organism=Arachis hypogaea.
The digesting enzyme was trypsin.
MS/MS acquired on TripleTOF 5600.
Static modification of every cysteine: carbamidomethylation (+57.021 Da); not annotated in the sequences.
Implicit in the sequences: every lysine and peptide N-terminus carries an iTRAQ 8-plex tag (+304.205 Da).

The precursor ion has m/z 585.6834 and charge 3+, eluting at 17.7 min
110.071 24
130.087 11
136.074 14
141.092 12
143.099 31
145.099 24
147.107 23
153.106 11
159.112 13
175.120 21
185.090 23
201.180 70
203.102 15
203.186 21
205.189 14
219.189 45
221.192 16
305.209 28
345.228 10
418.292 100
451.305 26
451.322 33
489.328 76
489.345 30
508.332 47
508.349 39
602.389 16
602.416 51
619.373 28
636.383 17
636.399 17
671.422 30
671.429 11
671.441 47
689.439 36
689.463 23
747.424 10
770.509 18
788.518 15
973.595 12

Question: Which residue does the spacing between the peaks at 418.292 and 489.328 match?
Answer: With a residue mass of 71.037, alanine (A) matches the gap of 71.036.

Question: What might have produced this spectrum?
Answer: LALSVTTEQGK
Estimated confidence: firm
Close rivals: n/a

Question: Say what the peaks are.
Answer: 185.090 = internal-TT-H2O, 203.102 = internal-TT, 305.209 = whole tag, 418.292 = b1+, 451.322 = y1+, 489.328 = b2+, 508.332 = y2+, 602.416 = b3+, 619.373 = y3-NH3+, 636.399 = y3+, 671.441 = b4-H2O+, 689.439 = b4+, 747.424 = y4-H2O+, 770.509 = b5-H2O+, 788.518 = b5+

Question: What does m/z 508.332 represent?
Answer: The identity of the m/z 508.332 peak is y2+: the last 2 residues (GK), charge 1+.

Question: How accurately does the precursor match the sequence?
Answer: We calculate m/z 585.6873, so the error is -6.6 ppm.

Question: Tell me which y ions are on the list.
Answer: y1, y2 and y3.

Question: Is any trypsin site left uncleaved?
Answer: None present.